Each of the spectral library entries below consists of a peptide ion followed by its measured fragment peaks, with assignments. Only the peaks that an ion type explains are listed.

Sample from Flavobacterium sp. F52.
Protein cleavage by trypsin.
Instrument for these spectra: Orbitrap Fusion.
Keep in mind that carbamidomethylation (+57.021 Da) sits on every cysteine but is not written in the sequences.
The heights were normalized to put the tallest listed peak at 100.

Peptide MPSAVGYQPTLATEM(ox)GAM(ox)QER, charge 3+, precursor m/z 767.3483
m_z=432.221, ab=21, ann=y3;
m_z=486.238, ab=30, ann=b5;
m_z=492.197, ab=29, ann=y8^2;
m_z=543.257, ab=13, ann=b6;
m_z=579.251, ab=44, ann=y4;
m_z=685.304, ab=16, ann=y12^2;
m_z=706.319, ab=28, ann=b7;
m_z=707.314, ab=100, ann=y6;
m_z=724.827, ab=13, ann=y13-H2O^2;
m_z=761.347, ab=21, ann=precursor-H2O^3;
m_z=761.681, ab=41, ann=precursor-NH3^3;
m_z=834.377, ab=93, ann=b8;
m_z=854.350, ab=43, ann=y7;
m_z=919.391, ab=13, ann=y8-CH4SO;
m_z=983.393, ab=33, ann=y8;
m_z=1014.479, ab=17, ann=b10-H2O;
m_z=1032.466, ab=19, ann=b10;
m_z=1084.438, ab=39, ann=y9
Certainty: confident, 99%

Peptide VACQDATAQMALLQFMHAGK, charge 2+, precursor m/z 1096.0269
m_z=289.097, ab=34, ann=internal CQ;
m_z=412.227, ab=59, ann=y4;
m_z=459.201, ab=22, ann=b4;
m_z=543.265, ab=15, ann=y5;
m_z=556.227, ab=18, ann=b5-H2O;
m_z=574.228, ab=100, ann=b5;
m_z=628.237, ab=10, ann=b6-NH3;
m_z=690.342, ab=49, ann=y6;
m_z=728.301, ab=33, ann=b7-H2O;
m_z=746.310, ab=39, ann=b7;
m_z=799.354, ab=15, ann=b8-H2O;
m_z=809.412, ab=11, ann=y15^2;
m_z=817.340, ab=12, ann=b8;
m_z=818.388, ab=44, ann=y7;
m_z=930.968, ab=20, ann=y17^2;
m_z=931.473, ab=51, ann=y8;
m_z=958.949, ab=10, ann=b17^2;
m_z=994.455, ab=15, ann=b18^2;
m_z=1010.970, ab=28, ann=y18^2;
m_z=1022.968, ab=11, ann=b19^2;
m_z=1037.966, ab=10, ann=y19-NH3^2;
m_z=1044.559, ab=20, ann=y9;
m_z=1046.474, ab=12, ann=y19^2;
m_z=1087.521, ab=42, ann=precursor-NH3^2;
m_z=1098.553, ab=12, ann=y10-NH3;
m_z=1115.611, ab=14, ann=y10;
m_z=1147.477, ab=23, ann=b11
Certainty: confident, 99%